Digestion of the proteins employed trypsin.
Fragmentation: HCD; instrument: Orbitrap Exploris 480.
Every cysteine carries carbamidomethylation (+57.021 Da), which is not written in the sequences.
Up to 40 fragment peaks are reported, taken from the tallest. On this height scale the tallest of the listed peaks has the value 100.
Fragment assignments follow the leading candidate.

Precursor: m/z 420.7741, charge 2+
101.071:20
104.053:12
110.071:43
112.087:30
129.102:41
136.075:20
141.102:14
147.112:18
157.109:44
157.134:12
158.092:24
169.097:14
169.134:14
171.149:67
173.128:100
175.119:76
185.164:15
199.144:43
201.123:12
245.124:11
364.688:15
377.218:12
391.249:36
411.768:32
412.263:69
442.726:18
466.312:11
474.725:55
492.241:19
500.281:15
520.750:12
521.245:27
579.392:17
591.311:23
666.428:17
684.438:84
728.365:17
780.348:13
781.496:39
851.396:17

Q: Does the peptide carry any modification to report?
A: No modifications to list.

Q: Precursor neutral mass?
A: The m/z less the proton mass (1.00728), all multiplied by 2, is 839.534 Da.

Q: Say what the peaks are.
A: 684.438 -> y6 | 175.119 -> y1 | 412.263 -> prec-NH3++ | 157.109 -> y1-H2O | 411.768 -> prec-H2O++ | 112.087 -> Imm-R-NH3 | 158.092 -> y1-NH3 | 666.428 -> b6 | 579.392 -> b5 | 466.312 -> b4 | 245.124 -> y2-NH3

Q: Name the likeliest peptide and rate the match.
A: RPVLLSR, very strong

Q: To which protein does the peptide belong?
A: Adenylate/guanylate cyclase (cyaA11, Q1MBD7, Rhizobium johnstonii), residues 364 to 370; it is shared, with other genes numbering 17.

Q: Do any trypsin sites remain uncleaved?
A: There are none.

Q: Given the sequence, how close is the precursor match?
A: The computed m/z is 420.7743; the error is therefore -0.6 ppm.